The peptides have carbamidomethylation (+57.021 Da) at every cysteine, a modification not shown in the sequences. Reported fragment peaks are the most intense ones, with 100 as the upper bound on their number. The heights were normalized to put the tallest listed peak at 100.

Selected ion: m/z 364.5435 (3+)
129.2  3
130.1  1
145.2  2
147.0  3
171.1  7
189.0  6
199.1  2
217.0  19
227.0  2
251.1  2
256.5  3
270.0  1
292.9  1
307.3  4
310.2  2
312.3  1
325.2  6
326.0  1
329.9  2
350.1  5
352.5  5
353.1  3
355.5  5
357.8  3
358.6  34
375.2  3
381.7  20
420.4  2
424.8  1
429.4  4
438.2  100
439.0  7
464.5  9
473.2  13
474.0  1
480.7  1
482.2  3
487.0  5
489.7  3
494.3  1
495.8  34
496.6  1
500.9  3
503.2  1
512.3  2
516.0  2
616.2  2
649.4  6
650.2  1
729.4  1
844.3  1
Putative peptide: TDIIHHLDK (prob. 0.99)
Modified residues: none
Molecular formula: C48H78N14O15
Error: +28.9 ppm
Cleavages seen: 7 of 8
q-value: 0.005
From protein: Os03g0282900 protein (Os03g0282900, Q0DSX5)
Fragment assignments:
ion	m/z
y7++	438.2
y8++	495.8
prec-H2O+++	358.6
y6++	381.7
b2	217.0
b8++	473.2
b8-H2O++	464.5
y5	649.4
y1-H2O	129.2
y4++	256.5
y3	375.2
y1	147.0
b2-H2O	199.1

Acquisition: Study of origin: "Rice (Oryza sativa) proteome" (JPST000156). Sample species: Oryza sativa. Sample details: material: undifferentiated cultured cells; extract: tryptic digest; fraction: SCX fraction 5. enzyme=trypsin. Note that the instrument was LTQ Orbitrap. Fragment masses are of low resolution, good to about 0.5 m/z.